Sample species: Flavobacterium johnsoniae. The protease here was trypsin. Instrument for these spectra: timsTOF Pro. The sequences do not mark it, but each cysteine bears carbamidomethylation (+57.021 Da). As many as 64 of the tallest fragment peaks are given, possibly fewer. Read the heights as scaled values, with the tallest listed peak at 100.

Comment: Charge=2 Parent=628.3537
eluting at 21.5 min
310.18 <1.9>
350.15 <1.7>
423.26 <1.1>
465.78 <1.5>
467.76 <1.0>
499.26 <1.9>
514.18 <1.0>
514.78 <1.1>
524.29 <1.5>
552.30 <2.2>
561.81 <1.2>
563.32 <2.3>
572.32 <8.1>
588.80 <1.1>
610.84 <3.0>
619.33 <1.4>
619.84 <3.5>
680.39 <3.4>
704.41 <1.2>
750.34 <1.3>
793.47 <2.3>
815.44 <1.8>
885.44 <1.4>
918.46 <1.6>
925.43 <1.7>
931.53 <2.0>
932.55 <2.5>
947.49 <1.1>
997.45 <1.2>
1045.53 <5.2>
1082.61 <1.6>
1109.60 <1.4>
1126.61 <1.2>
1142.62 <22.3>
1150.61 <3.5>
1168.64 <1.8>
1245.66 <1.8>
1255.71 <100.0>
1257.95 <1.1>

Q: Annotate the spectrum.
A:
y2 +YK: 310.18
y3 +I: 423.26
y4 +E: 552.30
y5 +K: 680.39
y6 +I: 793.47
y7(2+) +H: 465.78
y9 +PD: 1142.62
b6: 704.41
b9 +EIY: 1109.60
b7-H2O: 815.44
p-NH3(2+): 619.84
p: 1255.71
int PDH: 350.15

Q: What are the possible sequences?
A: LPDHIKEIYK
ID confidence: 0.99
Also possible: nothing close